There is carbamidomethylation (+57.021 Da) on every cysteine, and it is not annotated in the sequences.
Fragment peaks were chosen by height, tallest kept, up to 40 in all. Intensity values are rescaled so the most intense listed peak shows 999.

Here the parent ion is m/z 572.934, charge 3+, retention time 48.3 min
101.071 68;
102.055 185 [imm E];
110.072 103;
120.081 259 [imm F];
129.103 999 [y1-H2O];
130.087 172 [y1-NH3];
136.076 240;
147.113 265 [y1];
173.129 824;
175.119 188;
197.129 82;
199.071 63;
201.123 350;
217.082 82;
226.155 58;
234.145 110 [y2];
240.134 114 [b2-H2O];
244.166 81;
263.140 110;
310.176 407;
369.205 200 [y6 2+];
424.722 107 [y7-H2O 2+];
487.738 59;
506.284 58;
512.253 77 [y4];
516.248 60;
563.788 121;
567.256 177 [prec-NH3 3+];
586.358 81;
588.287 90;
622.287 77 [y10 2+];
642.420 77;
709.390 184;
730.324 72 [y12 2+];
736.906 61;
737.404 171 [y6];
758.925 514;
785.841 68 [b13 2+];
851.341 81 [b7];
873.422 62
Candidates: {"KESEFDDEPKFMSK": "99%"}
Formula: C75H113N17O27S; Share of listed intensity explained: 44%; Bond coverage: 7 of 13; Source protein: Thyroid hormone receptor-associated protein 3 (THRAP3, Q9Y2W1); Protein positions: 442-455; Protein's organism: Homo sapiens

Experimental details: Sample from Homo sapiens. Recorded for this sample: strain: K562; material: nuclear fraction; extract: total protein; method: nanoLC-MS/MS Q Exactive Plus, data-dependent. Proteins were cut into peptides with trypsin. Fragmentation type: HCD.